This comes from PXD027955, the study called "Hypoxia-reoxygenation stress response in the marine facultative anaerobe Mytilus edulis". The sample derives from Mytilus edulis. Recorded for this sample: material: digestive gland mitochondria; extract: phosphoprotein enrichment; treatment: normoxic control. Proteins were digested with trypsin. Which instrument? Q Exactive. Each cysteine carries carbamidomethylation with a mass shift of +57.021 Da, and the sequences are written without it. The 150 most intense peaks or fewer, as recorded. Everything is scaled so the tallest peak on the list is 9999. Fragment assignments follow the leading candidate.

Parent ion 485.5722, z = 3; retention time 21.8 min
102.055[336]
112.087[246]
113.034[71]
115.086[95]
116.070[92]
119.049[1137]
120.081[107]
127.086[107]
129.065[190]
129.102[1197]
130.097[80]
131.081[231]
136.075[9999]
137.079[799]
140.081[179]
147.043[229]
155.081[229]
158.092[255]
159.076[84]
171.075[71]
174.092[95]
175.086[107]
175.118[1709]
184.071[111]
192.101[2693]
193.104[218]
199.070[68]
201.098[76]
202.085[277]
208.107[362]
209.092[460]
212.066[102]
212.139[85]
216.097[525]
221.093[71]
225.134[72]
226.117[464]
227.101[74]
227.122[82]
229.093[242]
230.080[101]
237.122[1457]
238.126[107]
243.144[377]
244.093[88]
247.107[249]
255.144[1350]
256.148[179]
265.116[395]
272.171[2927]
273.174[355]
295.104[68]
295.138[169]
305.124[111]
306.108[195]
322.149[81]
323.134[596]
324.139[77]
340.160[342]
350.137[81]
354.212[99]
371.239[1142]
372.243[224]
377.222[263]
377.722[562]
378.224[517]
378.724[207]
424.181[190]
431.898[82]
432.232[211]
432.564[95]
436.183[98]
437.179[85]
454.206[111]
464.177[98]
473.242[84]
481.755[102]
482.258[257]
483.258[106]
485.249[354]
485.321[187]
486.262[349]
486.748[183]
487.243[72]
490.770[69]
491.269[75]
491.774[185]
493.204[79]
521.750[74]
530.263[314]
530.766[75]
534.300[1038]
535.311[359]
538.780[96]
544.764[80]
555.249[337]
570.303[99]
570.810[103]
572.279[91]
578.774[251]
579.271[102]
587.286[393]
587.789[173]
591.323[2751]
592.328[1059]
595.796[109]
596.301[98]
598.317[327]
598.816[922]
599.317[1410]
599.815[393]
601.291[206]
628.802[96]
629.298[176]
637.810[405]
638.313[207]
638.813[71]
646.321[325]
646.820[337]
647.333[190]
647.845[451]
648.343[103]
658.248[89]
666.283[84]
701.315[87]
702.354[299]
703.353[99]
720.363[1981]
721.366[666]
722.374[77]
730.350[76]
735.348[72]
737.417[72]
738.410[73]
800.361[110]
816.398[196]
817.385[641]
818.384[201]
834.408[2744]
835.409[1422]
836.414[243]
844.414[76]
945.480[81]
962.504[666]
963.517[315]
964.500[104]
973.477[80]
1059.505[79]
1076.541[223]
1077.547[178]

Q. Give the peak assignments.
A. 175.118 y(1), 272.171 y(2), 371.239 y(3), 534.300 y(4), 591.323 y(5), 720.363 y(6), 834.408 y(7), 962.504 y(8), 481.755 y(8)^2, 1076.541 y(9), 538.780 y(9)^2, 595.796 y(10)^2, 646.321 y(11)^2, 265.116 b(2), 493.204 b(4), 158.092 y(1)-17, 255.144 y(2)-17, 354.212 y(3)-17, 702.354 y(6)-18, 816.398 y(7)-18, 817.385 y(7)-17, 945.480 y(8)-17, 473.242 y(8)-17^2, 530.263 y(9)-17^2, 587.286 y(10)-17^2, 637.810 y(11)-17^2, 247.107 b(2)-18, 424.181 b(7)-17^2, 237.122 a(2), 201.098 int NN-28, 216.097 int TN, 221.093 int GY, 229.093 int NN, 243.144 int NK, 244.093 int NE, 464.177 int NEGY, 102.055 imm E, 112.087 imm R-17, 136.075 imm Y, 137.079 imm Y 13C, 238.126 a(2) 13C, 256.148 y(2)-17 13C, 273.174 y(2) 13C, 372.243 y(3) 13C, 530.766 y(9)-17^2 13C, 587.789 y(10)-17^2 13C, 592.328 y(5) 13C, 596.301 y(10)^2 13C, 638.313 y(11)-17^2 13C, 638.813 y(11)-17^2 13C2, 646.820 y(11)^2 13C, 703.353 y(6)-18 13C, 721.366 y(6) 13C, 722.374 y(6) 13C2, 818.384 y(7)-17 13C, 835.409 y(7) 13C, 836.414 y(7) 13C2, 1077.547 y(9) 13C

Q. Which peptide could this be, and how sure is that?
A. YTNNKNEGYVPR
Confidence: confident, 99%

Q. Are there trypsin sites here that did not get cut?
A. Yes, 1: after K5.